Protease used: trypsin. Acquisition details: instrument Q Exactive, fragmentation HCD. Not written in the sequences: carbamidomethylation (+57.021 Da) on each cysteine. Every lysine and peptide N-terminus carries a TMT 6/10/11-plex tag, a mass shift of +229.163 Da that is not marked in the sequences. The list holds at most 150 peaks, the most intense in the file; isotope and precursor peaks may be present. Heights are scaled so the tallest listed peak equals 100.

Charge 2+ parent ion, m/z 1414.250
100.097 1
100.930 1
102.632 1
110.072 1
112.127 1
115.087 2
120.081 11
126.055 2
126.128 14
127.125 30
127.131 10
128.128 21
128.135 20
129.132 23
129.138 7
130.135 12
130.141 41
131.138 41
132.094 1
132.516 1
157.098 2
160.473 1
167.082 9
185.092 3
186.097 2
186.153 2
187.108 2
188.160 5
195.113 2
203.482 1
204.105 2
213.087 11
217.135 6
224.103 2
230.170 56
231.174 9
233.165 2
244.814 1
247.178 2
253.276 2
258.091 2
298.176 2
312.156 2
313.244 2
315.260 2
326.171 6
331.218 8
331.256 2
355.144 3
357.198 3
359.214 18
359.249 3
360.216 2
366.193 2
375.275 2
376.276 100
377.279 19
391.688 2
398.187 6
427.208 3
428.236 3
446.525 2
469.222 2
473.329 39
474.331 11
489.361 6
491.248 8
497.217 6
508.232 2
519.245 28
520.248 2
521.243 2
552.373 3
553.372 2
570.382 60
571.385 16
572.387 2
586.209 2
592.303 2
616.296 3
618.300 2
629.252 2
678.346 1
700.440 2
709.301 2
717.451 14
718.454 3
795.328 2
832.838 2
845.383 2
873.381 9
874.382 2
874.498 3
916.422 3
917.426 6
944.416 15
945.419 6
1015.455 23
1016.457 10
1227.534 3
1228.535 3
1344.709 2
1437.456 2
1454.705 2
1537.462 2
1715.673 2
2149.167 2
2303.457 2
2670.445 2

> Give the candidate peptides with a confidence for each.
ECPPCAAPDLLGGPSVFIFPPK
Certainty: confident
Competing matches: none found

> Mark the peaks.
376.276 y_1, 473.329 y_2, 570.382 y_3, 717.451 y_4, 359.214 b_1, 519.245 b_2, 616.296 b_3, 873.381 b_5, 944.416 b_6, 1015.455 b_7, 1227.534 b_9, 359.249 y_1-NH3, 552.373 y_3-H2O, 331.218 a_1, 491.248 a_2, 845.383 a_5, 916.422 a_6, 157.098 int(PS-CO), 167.082 int(PS-H2O), 185.092 int(PS), 187.108 int(SV), 195.113 int(PP), 213.087 int(PD), 258.091 int(CP), 326.171 int(PDL), 355.144 int(CPP), 497.217 int(PPCAA), 120.081 imm(F), 230.170 intact tag, 126.128 tag reporter, 127.125 tag reporter, 127.131 tag reporter, 128.128 tag reporter, 128.135 tag reporter, 129.132 tag reporter, 129.138 tag reporter, 130.135 tag reporter, 130.141 tag reporter, 131.138 tag reporter, 231.174 intact tag 13C, 360.216 b_1 13C, 377.279 y_1 13C, 474.331 y_2 13C, 520.248 b_2 13C, 553.372 y_3-H2O 13C, 571.385 y_3 13C, 572.387 y_3 13C2, 718.454 y_4 13C, 874.382 b_5 13C, 945.419 b_6 13C, 1016.457 b_7 13C, 1228.535 b_9 13C